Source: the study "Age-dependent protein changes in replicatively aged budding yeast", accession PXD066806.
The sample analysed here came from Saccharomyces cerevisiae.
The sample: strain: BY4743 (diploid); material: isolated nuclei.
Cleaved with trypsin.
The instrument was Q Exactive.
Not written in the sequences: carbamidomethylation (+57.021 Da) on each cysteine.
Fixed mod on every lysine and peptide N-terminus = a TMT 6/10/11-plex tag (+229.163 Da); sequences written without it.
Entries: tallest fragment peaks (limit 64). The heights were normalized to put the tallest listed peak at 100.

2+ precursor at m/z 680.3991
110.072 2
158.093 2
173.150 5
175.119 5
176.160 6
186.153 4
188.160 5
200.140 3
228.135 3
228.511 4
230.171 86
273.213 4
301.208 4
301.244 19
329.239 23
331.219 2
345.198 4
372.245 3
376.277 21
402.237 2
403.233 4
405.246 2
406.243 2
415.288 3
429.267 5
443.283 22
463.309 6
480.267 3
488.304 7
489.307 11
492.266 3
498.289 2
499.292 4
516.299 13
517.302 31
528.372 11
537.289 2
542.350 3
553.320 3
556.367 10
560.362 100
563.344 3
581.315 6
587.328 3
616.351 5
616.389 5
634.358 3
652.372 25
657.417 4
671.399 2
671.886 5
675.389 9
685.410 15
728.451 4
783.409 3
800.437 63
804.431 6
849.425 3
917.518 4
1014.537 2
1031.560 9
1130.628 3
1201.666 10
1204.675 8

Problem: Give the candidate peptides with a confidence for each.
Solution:
1. VNLEDPSK (confidence 99%)

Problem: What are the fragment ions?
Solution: 200.140 = NL-CO internal, 228.135 = NL internal, 230.171 = tag ion, 301.244 = a1, 329.239 = b1, 376.277 = y1, 415.288 = a2, 443.283 = b2, 463.309 = y2, 528.372 = a3, 542.350 = y3-H2O, 556.367 = b3, 560.362 = y3, 657.417 = a4, 671.399 = precursor-H2O++, 671.886 = precursor-NH3++, 675.389 = y4, 685.410 = b4, 783.409 = b5-NH3, 800.437 = b5, 804.431 = y5, 917.518 = y6, 1014.537 = y7-NH3, 1031.560 = y7

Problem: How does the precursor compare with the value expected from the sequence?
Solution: The calculated m/z is 680.3978, so the error is +1.9 ppm.

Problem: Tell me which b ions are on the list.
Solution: b1, b2, b3, b4 and b5.